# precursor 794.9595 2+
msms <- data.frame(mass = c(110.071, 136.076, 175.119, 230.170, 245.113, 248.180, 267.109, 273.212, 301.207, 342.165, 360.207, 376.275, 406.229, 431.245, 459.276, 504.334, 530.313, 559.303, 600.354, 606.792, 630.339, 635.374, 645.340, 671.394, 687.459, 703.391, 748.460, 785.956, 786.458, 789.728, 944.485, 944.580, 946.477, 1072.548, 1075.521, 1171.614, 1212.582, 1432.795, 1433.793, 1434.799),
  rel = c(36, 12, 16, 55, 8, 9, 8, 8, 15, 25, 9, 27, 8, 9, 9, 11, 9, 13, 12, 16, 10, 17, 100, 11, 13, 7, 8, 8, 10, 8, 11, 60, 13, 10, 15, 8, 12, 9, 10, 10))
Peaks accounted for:
mz,ion
376.275,y1 +K[TMT6plex]
504.334,y2 +Q
635.374,y3 +M
748.460,y4 +I
944.580,y6 +PV
301.207,b1 +[TMT6plex]-A
459.276,b3 +GT
530.313,b4 +A
645.340,b5 +D
273.212,a1
785.956,precursor-H2O^2+
230.170,cleaved tag
786.458,precursor-H2O^2+ 13C
Assignment: [TMT6plex]-AGTADPVIMQK[TMT6plex]
ID confidence: 0.99
Mods: a TMT 6/10/11-plex tag on the N-terminus and a TMT 6/10/11-plex tag on K11 | Formula: C64[13C]8H123N15[15N]2O20S | Error: -1.0 ppm | Bonds covered: 8 of 10 | Order not fixed by the main ion series: G2-T3, P6-V7

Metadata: Organism of origin: Oceanidesulfovibrio marinus. A sulfate-reducing bacterium isolated from deep-sea cold seep sediment was grown in sulfate-reducing medium with different added sulfur sources (sulfate, thiosulfate, sulfite, sulfide) or incubated in situ at a cold seep versus the laboratory, and its proteome was compared by TMT-labelled quantitative proteomics. The runs are high-pH reverse-phase fractions of a pooled TMT-labelled peptide mixture. Sample conditions: run type: fraction series; strain: CS1; material: cells. Digestion protease: trypsin. Tandem mass spectra were obtained on Q Exactive Plus by means of HCD fragmentation.